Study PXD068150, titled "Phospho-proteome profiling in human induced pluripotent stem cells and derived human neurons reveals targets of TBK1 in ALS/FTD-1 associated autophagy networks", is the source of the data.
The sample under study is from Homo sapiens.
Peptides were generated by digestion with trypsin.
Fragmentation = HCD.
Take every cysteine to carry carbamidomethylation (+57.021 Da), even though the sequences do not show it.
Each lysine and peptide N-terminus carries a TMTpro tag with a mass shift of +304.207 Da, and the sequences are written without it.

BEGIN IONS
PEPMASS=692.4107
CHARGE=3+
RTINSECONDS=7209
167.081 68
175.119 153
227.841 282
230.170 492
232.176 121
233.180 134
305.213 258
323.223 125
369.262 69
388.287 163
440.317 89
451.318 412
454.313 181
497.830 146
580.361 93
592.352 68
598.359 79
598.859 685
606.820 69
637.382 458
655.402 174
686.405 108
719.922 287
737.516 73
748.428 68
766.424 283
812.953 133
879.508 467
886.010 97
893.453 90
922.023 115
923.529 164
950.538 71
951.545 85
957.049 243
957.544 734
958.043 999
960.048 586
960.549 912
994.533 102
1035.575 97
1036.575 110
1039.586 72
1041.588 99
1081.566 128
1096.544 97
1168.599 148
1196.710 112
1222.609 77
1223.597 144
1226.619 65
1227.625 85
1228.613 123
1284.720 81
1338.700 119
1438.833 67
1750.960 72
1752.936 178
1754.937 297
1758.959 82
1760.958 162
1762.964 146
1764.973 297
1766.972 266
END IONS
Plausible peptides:
- KGLSSDLEGEK: high, 99%
Modifications: only the fixed ones
Chemical formula: C72[13C]21H158N16[15N]6O29
Calculated mass: 2074.2092 Da
Observed mass: 2074.210 Da
Stretches of unproven order: G2-L3
Ion assignments: 305.213 = whole tag, 369.262 = b_1(2+), 451.318 = y_1, 454.313 = b_3(2+), 497.830 = b_4(2+), 580.361 = y_2, 598.859 = b_6(2+), 637.382 = y_3, 655.402 = b_7(2+), 686.405 = precursor-H2O(3+), 719.922 = b_8(2+), 737.516 = b_1, 748.428 = b_9(2+), 766.424 = y_4, 812.953 = b_10(2+), 879.508 = y_5, 994.533 = y_6, 1081.566 = y_7, 1168.599 = y_8, 1196.710 = b_6, 1338.700 = y_10, 1438.833 = b_8